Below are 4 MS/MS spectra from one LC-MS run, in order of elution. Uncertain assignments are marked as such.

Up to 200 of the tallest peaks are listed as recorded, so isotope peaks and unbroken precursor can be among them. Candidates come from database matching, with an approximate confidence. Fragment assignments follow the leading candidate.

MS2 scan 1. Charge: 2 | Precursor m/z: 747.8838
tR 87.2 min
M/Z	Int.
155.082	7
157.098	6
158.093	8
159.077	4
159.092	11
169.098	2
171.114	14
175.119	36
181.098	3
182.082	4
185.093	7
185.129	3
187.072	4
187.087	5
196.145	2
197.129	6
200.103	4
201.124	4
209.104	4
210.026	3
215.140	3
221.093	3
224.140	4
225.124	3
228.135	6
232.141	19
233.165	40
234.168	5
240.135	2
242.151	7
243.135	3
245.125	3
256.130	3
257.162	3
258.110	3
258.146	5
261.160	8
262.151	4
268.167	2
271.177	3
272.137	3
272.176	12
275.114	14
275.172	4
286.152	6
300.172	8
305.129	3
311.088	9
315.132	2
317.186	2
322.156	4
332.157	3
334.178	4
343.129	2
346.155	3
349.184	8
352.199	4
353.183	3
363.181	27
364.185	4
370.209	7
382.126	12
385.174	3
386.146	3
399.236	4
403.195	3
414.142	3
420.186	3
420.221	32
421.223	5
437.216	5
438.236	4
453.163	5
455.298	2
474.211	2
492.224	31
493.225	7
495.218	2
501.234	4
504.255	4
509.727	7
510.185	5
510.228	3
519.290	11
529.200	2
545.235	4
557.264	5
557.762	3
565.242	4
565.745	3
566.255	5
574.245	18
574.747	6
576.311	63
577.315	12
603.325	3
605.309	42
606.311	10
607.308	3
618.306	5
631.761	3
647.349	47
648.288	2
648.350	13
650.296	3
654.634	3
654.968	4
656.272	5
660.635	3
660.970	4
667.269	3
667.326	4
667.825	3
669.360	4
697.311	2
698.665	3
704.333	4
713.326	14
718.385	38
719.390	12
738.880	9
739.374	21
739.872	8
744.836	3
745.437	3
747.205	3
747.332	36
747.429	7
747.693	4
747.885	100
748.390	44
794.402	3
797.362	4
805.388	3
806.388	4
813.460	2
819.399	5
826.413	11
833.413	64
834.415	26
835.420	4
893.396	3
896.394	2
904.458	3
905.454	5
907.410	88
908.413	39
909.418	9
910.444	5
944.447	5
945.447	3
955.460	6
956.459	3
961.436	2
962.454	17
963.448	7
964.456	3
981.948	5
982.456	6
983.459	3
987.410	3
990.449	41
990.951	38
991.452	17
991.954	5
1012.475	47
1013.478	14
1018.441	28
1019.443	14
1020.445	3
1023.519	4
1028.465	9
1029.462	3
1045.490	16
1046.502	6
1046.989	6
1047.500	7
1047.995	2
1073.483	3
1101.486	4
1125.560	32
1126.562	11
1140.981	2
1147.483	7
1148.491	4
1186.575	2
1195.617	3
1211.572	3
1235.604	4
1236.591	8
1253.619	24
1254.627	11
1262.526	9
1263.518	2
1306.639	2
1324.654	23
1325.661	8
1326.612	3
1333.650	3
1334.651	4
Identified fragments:
* 747.885 = prec++
* 1012.475 = y8
* 748.390 = prec++ 13C
* 175.119 = y1
* 1125.560 = y9
* 1253.619 = y10
* 1324.654 = y11
* 739.374 = prec-NH3++
* 713.326 = y5
* 171.114 = b1
* 1013.478 = y8 13C
* 1254.627 = y10 13C
* 826.413 = y6
* 1126.562 = y9 13C
* 738.880 = prec-H2O++
* 1325.661 = y11 13C
* 739.872 = prec-NH3++ 13C
* 158.093 = y1-NH3
* 1236.591 = y10-NH3
* 370.209 = b3
* 242.151 = b2
* 955.460 = y7
* 618.306 = y10-H2O++
* 566.255 = y4
* 437.216 = y3
* 352.199 = b3-H2O
* 669.360 = b6
* 224.140 = b2-H2O
* 1235.604 = y10-H2O
* 353.183 = b3-NH3
* 420.186 = y3-NH3
* 272.137 = y2-H2O
* 956.459 = y7 13C
* 225.124 = b2-NH3
* 1306.639 = y11-H2O
What it could be:
* (+42.01)-KAQLGEIFEFDR (very likely)
Elemental formula: C68H103N17O21 | Protein: Photosystem II CP47 reaction center protein (psbB, P37255) | Position in protein: 423-434 | Taxon: Chlamydomonas reinhardtii | Observed mass: 1493.753 Da | Order not fixed by the main ion series: F10-D11

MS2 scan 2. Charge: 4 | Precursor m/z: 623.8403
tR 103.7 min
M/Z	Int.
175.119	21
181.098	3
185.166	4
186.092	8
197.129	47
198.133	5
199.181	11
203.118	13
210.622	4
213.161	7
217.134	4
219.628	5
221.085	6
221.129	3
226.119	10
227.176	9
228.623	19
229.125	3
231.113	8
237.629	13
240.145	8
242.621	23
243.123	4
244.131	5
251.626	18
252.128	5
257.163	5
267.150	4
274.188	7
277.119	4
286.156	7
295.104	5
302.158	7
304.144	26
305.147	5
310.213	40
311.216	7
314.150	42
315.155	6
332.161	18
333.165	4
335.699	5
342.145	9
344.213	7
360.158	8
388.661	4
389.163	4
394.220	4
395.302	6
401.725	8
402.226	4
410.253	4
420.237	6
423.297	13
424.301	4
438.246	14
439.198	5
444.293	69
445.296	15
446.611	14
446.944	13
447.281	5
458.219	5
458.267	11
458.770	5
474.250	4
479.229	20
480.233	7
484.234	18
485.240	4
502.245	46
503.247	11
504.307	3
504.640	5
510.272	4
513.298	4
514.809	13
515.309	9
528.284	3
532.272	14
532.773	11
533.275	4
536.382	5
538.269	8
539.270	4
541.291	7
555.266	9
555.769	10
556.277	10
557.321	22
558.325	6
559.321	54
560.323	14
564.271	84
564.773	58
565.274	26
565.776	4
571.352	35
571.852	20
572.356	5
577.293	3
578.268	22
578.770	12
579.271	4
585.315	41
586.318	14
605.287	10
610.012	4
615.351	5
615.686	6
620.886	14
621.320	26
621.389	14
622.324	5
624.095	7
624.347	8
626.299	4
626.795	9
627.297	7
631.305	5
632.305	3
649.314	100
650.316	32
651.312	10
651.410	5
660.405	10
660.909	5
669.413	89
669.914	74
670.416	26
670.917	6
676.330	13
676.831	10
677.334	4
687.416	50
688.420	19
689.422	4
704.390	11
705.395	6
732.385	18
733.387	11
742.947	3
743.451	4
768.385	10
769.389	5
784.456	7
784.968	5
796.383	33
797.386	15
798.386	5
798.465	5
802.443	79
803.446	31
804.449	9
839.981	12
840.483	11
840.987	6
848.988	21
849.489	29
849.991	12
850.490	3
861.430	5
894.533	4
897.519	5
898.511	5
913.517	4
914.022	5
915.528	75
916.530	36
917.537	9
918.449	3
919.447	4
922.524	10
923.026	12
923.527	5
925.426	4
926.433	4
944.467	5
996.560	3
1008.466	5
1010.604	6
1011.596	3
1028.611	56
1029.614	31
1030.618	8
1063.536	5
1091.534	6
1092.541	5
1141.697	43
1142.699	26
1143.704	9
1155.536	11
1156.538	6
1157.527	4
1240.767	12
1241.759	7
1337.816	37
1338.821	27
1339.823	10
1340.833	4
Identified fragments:
* 649.314 = b5
* 669.413 = y12++
* 802.443 = y7
* 915.528 = y8
* 669.914 = y12++ 13C
* 444.293 = y4
* 1028.611 = y9
* 559.321 = y5
* 687.416 = y6
* 197.129 = int(PV)
* 502.245 = b4
* 1141.697 = y10
* 585.315 = b5-CH4SO
* 310.213 = int(PVL)
* 1337.816 = y12
* 916.530 = y8 13C
* 571.352 = y10++
* 796.383 = b6
* 650.316 = b5 13C
* 803.446 = y7 13C
* 1029.614 = y9 13C
* 849.489 = y15++ 13C
* 1338.821 = y12 13C
* 670.416 = y12++ 13C2
* 1142.699 = y10 13C
* 304.144 = b2
* 621.320 = a5
* 242.621 = b4-H2O++
* 578.268 = b9++
* 175.119 = y1
* 848.988 = y15++
* 571.852 = y10++ 13C
* 688.420 = y6 13C
* 732.385 = b6-CH4SO
* 484.234 = b4-H2O
* 251.626 = b4++
* 797.386 = b6 13C
* 445.296 = y4 13C
* 620.886 = y11++
* 560.323 = y5 13C
* 438.246 = b4-CH4SO
* 586.318 = b5-CH4SO 13C
* 621.389 = y11++ 13C
* 446.611 = y12+++
* 423.297 = int(PVLL)
* 446.944 = y12+++ 13C
* 676.330 = b11++
* 514.809 = y9++
* 923.026 = y16++ 13C
* 839.981 = y15-H2O++
* 578.770 = b9++ 13C
* 1240.767 = y11
* 849.991 = y15++ 13C2
* 840.483 = y15-H2O++ 13C
* 1155.536 = b9
* 503.247 = b4 13C
* 733.387 = b6-CH4SO 13C
* 199.181 = int(LL-CO)
* 458.267 = y8++
* 1339.823 = y12 13C2
* 922.524 = y16++
* 676.831 = b11++ 13C
* 660.405 = y12-H2O++
* 768.385 = a6
* 917.537 = y8 13C2
* 804.449 = y7 13C2
* 227.176 = int(LL)
* 515.309 = y9++ 13C
* 1143.704 = y10 13C2
* 342.145 = int(FE(-18.01)T-H2O)
* 626.795 = b10++
* 360.158 = int(FE(-18.01)T)
* 1030.618 = y9 13C2
* 401.725 = y7++
* 240.145 = b2-CH4SO
* 1241.759 = y11 13C
* 344.213 = y6++
* 627.297 = b10++ 13C
* 311.216 = int(PVL) 13C
* 274.188 = y2
* 213.161 = int(VL)
* 1156.538 = b9 13C
* 1091.534 = b9-CH4SO
* 1010.604 = y9-H2O
* 670.917 = y12++ 13C3
* 840.987 = y15-H2O++ 13C2
* 615.686 = y16+++ 13C
* 660.909 = y12-H2O++ 13C
* 244.131 = int(DK)
* 914.022 = y16-H2O++ 13C
* 572.356 = y10++ 13C2
* 631.305 = b5-H2O
* 897.519 = y8-H2O
* 198.133 = int(PV) 13C
* 615.351 = y16+++
* 622.324 = a5 13C
* 1092.541 = b9-CH4SO 13C
* 305.147 = b2 13C
* 252.128 = b4++ 13C
* 651.410 = int(PVLLLD)
* 944.467 = b8-CH4SO
* 335.699 = y6-NH3++
* 798.386 = b6 13C2
* 769.389 = a6 13C
* 458.770 = y8++ 13C
* 1008.466 = b8
* 447.281 = y12+++ 13C2
* 923.527 = y16++ 13C2
* 257.163 = y2-NH3
* 536.382 = int(PVLLL)
* 677.334 = b11++ 13C2
* 243.123 = b4-H2O++ 13C
* 402.226 = y7++ 13C
* 424.301 = int(PVLL) 13C
* 743.451 = y13++ 13C
* 185.166 = int(VL-CO)
* 485.240 = b4-H2O 13C
* 474.250 = a4
* 689.422 = y6 13C2
* 1340.833 = y12 13C3
* 913.517 = y16-H2O++
* 579.271 = b9++ 13C2
* 850.490 = y15++ 13C3
* 632.305 = b5-H2O 13C
* 742.947 = y13++
What it could be:
* RM(+15.99)PTFFE(-18.01)TFPVLLLDKDGIVR (toss-up)
* RM(+15.99)PTFFET(-18.01)FPVLLLDKDGIVR (long shot)
Protein: Photosystem II CP47 reaction center protein (psbB, P37255) | Position in protein: 358-378 | Taxon: Chlamydomonas reinhardtii | Observed mass: 2491.332 Da

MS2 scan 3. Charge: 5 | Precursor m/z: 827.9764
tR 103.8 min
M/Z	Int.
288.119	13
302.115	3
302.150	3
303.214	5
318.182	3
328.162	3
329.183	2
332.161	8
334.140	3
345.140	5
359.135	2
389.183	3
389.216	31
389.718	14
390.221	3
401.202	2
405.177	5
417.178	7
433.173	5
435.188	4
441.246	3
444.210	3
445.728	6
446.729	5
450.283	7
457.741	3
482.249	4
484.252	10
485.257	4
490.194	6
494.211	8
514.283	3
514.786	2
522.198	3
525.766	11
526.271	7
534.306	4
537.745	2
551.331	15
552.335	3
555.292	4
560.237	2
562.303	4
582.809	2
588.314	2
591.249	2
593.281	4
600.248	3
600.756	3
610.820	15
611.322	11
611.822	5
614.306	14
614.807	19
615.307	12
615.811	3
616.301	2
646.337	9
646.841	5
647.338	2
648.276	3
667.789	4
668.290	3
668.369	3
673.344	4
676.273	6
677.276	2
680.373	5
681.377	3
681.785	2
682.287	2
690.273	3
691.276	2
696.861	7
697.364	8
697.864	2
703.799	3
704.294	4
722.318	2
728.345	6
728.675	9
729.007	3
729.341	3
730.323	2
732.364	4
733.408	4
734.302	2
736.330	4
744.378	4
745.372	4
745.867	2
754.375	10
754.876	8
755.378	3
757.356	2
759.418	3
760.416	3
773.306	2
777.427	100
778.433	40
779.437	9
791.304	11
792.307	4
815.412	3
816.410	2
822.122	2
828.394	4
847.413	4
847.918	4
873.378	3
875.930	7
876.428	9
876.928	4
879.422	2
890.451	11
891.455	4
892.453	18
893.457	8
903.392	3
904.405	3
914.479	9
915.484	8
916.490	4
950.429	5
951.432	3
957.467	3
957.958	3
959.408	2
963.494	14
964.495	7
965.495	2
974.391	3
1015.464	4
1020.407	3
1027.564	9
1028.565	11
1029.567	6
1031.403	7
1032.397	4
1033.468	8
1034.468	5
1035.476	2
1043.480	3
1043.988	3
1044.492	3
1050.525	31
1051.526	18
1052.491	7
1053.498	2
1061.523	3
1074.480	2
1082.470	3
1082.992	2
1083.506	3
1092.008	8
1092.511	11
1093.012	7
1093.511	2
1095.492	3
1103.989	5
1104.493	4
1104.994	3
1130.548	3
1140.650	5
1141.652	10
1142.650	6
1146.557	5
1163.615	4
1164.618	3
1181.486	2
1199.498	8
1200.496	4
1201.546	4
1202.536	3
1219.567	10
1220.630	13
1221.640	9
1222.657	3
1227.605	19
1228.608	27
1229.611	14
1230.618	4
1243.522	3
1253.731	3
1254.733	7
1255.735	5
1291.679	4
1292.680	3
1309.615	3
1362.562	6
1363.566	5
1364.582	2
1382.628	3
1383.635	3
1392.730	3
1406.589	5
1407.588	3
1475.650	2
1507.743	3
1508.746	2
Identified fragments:
* 777.427 = y6
* 778.433 = y6 13C
* 1050.525 = y9
* 389.216 = y6++
* 1051.526 = y9 13C
* 892.453 = y7
* 551.331 = y4
* 610.820 = y11++
* 963.494 = y8
* 389.718 = y6++ 13C
* 1220.630 = y11
* 288.119 = int(TGE)
* 1092.511 = y20++ 13C
* 525.766 = y9++
* 611.322 = y11++ 13C
* 754.375 = y14++
* 1221.640 = y11 13C
* 646.337 = y12++
* 779.437 = y6 13C2
* 876.428 = y16++ 13C
* 728.675 = y20+++ 13C
* 893.457 = y7 13C
* 332.161 = int(PFS)
* 1092.008 = y20++
* 697.364 = y13++ 13C
* 754.876 = y14++ 13C
* 964.495 = y8 13C
* 875.930 = y16++
* 696.861 = y13++
* 450.283 = y3
* 526.271 = y9++ 13C
* 417.178 = int(FPGD)
* 1093.012 = y20++ 13C2
* 676.273 = int(PGDYGW)
* 728.345 = y20+++
* 490.194 = int(PGDYG)
* 433.173 = int(PGDY)
* 345.140 = int(DTAG)
* 646.841 = y12++ 13C
* 611.822 = y11++ 13C2
* 303.214 = y2
* 1406.589 = b13
* 680.373 = y5
* 562.303 = b5
* 482.249 = y8++
* 1163.615 = y10
* 745.372 = y14-H2O++
* 435.188 = int(TGEF)
* 876.928 = y16++ 13C2
* 534.306 = y4-NH3
* 847.413 = y15++
* 847.918 = y15++ 13C
* 302.150 = int(GPF)
* 302.115 = int(WD)
* 1407.588 = b13 13C
* 729.007 = y20+++ 13C2
* 974.391 = b9
* 522.198 = int(DYGW)
* 1044.492 = y19++ 13C2
* 755.378 = y14++ 13C2
* 1243.522 = b12
* 759.418 = y6-H2O
* 760.416 = y6-H2O 13C
* 318.182 = b3
* 1043.988 = y19++ 13C
* 681.377 = y5 13C
* 390.221 = y6++ 13C2
* 334.140 = int(GEF)
* 1164.618 = y10 13C
* 552.335 = y4 13C
* 389.183 = int(GPFS)
* 729.341 = y20+++ 13C3
* 1043.480 = y19++
* 1507.743 = y14
* 677.276 = int(PGDYGW) 13C
* 1508.746 = y14 13C
* 359.135 = int(GWD)
* 697.864 = y13++ 13C2
* 1093.511 = y20++ 13C3
* 401.202 = int(LTGE)
* 329.183 = int(AGLS)
* 965.495 = y8 13C2
* 647.338 = y12++ 13C2
What it could be:
* FLGPFSEGDTPAYLTGEFPGDYGWDTAGLSADPETFKR + an aluminium ion in place of three protons (+23.958 Da) (site open) (very likely)
Observed mass: 4134.846 Da

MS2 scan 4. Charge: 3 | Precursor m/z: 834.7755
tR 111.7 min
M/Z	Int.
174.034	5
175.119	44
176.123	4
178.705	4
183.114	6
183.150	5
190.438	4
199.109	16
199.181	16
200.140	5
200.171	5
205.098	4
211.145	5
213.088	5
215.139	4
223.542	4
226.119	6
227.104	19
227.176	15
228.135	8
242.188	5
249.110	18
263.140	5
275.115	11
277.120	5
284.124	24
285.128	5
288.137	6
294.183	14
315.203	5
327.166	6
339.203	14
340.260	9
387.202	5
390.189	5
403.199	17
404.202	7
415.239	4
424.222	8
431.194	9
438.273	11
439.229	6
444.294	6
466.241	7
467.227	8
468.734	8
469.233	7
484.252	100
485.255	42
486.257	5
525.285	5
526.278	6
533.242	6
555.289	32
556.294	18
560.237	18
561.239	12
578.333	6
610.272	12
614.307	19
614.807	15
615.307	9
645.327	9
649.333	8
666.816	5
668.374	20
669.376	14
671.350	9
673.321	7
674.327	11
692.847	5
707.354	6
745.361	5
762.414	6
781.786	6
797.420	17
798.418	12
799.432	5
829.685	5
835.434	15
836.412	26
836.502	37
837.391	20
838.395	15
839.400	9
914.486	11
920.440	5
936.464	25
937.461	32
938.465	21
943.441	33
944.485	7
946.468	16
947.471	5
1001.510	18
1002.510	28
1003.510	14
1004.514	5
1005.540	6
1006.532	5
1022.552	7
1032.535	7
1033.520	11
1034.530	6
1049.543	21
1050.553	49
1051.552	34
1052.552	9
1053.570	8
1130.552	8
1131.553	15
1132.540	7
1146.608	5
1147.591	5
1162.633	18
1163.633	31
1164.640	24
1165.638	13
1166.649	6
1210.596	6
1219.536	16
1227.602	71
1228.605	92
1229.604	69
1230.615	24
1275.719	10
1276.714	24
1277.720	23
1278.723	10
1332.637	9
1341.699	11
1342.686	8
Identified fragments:
* 484.252 = y4
* 1228.605 = y11 13C
* 1227.602 = y11
* 1229.604 = y11 13C2
* 175.119 = y1
* 485.255 = y4 13C
* 555.289 = y5
* 936.464 = b9
* 1230.615 = y11 13C3
* 284.124 = int(PEG)
* 1049.543 = b10
* 837.391 = b8
* 668.374 = y6
* 614.307 = y11++
* 1162.633 = b11
* 1001.510 = y9
* 556.294 = y5 13C
* 560.237 = int(PEGFE)
* 797.420 = y7
* 838.395 = b8 13C
* 614.807 = y11++ 13C
* 669.376 = y6 13C
* 561.239 = int(PEGFE) 13C
* 798.418 = y7 13C
* 1275.719 = b12
* 340.260 = int(LIL)
* 839.400 = b8 13C2
* 615.307 = y11++ 13C2
* 431.194 = int(PEGF)
* 468.734 = b9++
* 649.333 = b6
* 467.227 = y4-NH3
* 1130.552 = y10
* 469.233 = b9++ 13C
* 944.485 = y8
* 466.241 = y4-H2O
* 673.321 = int(PEGFEL)
* 1032.535 = b10-NH3
* 288.137 = int(VGM)
* 533.242 = b5-NH3
* 1210.596 = y11-NH3
* 387.202 = y3
* 486.257 = y4 13C2
* 525.285 = b10++
* 285.128 = int(PEG) 13C
* 176.123 = y1 13C
What it could be:
* KGDLNVGMVLILPEGFELAPPDR + a sodium ion in place of a proton (+21.982 Da) (site open) (very likely)
Protein: Cytochrome f (petA, P23577) | Position in protein: 97-119 | Taxon: Chlamydomonas reinhardtii | Observed mass: 2501.305 Da

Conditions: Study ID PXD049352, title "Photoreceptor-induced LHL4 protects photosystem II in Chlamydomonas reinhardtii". Sample from Chlamydomonas reinhardtii. Mildly lysed cells crosslinked with DMTMM, thylakoids purified and separated by BN-PAGE; LHL4 bands excised, re-crosslinked, in-gel digested; 180 min LC gradient, Orbitrap Exploris 480, stepped HCD, charge 3-8. Digested with trypsin. The mass spectrometer was Orbitrap Exploris 480.